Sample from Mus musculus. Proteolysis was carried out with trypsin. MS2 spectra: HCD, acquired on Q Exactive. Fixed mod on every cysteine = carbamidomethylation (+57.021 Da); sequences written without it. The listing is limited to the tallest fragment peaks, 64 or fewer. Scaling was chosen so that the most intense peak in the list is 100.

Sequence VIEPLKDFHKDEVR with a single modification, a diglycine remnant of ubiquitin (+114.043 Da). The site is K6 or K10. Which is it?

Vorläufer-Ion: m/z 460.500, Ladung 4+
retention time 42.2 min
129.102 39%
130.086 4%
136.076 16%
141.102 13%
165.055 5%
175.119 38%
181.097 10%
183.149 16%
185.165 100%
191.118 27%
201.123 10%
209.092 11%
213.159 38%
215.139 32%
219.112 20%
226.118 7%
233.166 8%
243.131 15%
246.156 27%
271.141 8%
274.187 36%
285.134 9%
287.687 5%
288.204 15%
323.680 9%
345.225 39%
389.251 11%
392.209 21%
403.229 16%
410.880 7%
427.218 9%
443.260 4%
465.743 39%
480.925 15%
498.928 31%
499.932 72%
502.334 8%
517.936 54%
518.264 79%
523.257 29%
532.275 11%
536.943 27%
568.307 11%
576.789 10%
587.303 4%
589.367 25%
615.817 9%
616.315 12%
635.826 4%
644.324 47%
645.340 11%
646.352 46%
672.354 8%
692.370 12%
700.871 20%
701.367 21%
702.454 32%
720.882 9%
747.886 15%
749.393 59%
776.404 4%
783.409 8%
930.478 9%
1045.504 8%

The location is K6: VIEPLK(gg)DFHKDEVR. The signal assigned to y7^2+ at 465.743, y8^2+ at 523.257 and y5 at 646.352 is compatible with K6 and not with K10.

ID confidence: 99%
Fragment annotation: 175.119 = y1; 185.165 = a2; 213.159 = b2; 274.187 = y2; 285.134 = internal FH; 323.680 = y5^2+; 392.209 = y6^2+; 403.229 = y3; 465.743 = y7^2+; 499.932 = y11^3+; 523.257 = y8^2+; 568.307 = internal PLK(gg)D; 644.324 = y9^2+; 646.352 = y5; 700.871 = y10^2+; 701.367 = y10^2+ isotope; 749.393 = y11^2+; 783.409 = y6; 930.478 = y7; 1045.504 = y8